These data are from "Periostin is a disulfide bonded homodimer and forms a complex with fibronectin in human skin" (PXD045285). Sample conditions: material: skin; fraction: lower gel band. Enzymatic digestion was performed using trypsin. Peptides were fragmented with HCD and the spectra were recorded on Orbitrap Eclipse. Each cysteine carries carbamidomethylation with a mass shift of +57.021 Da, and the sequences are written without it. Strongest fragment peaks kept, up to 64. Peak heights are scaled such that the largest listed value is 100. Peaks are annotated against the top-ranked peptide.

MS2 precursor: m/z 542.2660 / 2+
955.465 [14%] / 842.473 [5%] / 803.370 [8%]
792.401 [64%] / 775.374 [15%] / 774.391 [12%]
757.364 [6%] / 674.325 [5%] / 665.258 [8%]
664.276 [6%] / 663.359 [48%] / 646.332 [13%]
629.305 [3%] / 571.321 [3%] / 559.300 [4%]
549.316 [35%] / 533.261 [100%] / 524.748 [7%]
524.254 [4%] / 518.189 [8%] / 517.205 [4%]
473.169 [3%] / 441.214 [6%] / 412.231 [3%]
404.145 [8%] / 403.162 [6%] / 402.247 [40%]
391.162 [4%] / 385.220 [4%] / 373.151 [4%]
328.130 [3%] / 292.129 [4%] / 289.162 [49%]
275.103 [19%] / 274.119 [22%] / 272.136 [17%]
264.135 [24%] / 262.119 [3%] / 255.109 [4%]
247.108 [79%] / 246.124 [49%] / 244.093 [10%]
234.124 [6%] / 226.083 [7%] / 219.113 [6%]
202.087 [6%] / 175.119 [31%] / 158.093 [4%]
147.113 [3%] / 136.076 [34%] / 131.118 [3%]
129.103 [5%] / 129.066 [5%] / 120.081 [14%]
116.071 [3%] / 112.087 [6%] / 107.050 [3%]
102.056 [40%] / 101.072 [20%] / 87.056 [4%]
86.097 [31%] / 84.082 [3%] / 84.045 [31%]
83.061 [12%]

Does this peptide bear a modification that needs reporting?
No modifications to list.

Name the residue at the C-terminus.
Arginine (R)

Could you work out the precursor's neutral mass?
In daltons, 1082.517, from (m/z − 1.00728) × 2.

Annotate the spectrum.
- 84.05: imm E-H2O
- 86.10: imm L/I
- 87.06: imm N
- 101.07: a1
- 102.06: imm E
- 112.09: imm R-NH3
- 120.08: imm F
- 136.08: imm Y
- 158.09: y1-NH3
- 175.12: y1
- 226.08: internal EN-H2O
- 234.12: internal NF-CO
- 244.09: internal EN
- 262.12: internal NF
- 264.14: a2
- 272.14: y2-NH3
- 274.12: b2-H2O
- 275.10: b2-NH3
- 289.16: y2
- 292.13: b2
- 373.15: internal ENF-H2O
- 385.22: y3-NH3
- 391.16: internal ENF
- 402.25: y3
- 403.16: b3-H2O
- 404.15: b3-NH3
- 517.21: b4-H2O
- 518.19: b4-NH3
- 533.26: parent-H2O++
- 549.32: y4
- 646.33: y5-NH3
- 663.36: y5
- 664.28: b5-H2O
- 665.26: b5-NH3
- 774.39: y6-H2O
- 775.37: y6-NH3
- 792.40: y6
- 955.47: y7

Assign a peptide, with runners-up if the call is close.
1) QYENFINR (confident)

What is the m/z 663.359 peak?
The m/z 663.359 peak is y5, meaning the last 5 residues (NFINR), charge 1+.

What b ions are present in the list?
b2.